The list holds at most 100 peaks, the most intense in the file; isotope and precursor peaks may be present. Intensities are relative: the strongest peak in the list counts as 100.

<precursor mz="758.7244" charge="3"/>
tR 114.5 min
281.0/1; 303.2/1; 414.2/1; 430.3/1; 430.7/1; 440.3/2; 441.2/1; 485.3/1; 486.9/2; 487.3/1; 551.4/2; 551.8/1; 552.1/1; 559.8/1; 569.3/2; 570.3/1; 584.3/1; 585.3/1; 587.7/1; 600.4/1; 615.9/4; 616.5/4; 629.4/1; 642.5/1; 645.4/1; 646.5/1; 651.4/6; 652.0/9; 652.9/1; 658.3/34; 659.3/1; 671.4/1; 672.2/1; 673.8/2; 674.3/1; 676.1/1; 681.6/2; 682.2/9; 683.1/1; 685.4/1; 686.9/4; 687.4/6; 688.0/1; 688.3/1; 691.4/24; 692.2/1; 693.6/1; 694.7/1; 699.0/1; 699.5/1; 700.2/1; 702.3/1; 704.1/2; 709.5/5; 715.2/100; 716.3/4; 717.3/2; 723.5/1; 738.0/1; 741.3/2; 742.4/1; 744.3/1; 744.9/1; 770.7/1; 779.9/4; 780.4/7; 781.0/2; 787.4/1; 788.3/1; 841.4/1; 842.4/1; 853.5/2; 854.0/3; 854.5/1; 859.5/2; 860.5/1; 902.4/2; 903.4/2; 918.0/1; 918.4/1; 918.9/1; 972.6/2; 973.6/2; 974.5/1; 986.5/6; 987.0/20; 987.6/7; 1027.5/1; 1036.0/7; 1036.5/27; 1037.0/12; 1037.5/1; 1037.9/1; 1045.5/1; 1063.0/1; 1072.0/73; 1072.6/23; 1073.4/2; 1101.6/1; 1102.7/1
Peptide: (+304.21)-QIVDVLEEAADAFEHVAN (prob. 0.99)
Mods: a TMTpro tag on the N-terminus
Calculated monoisotopic mass: 2273.1500 Da
Intensity explained: 30%
Bonds covered: 9 of 17
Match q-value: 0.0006
Termini: one end was not made by the enzyme
Ion assignments: 651.4 b9(2+), 652.0 y12(2+), 686.9 b10(2+), 779.9 b12(2+), 853.5 b13(2+), 859.5 b5, 860.5 b5 isotope, 902.4 y8, 903.4 y8 isotope, 973.6 y9, 974.5 y9 isotope, 986.5 b15(2+), 1036.5 b16(2+), 1072.0 b17(2+)

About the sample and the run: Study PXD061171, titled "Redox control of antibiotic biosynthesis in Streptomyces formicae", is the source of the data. The origin of the sample is Streptomyces formicae. Sample conditions: material: whole-cell biomass; medium: SFM agar; time: 5 days growth. Cleavage enzyme: trypsin. Instrument: Orbitrap Eclipse (fragmentation by CID). Low-resolution MS/MS; allow 0.5 m/z on fragment masses.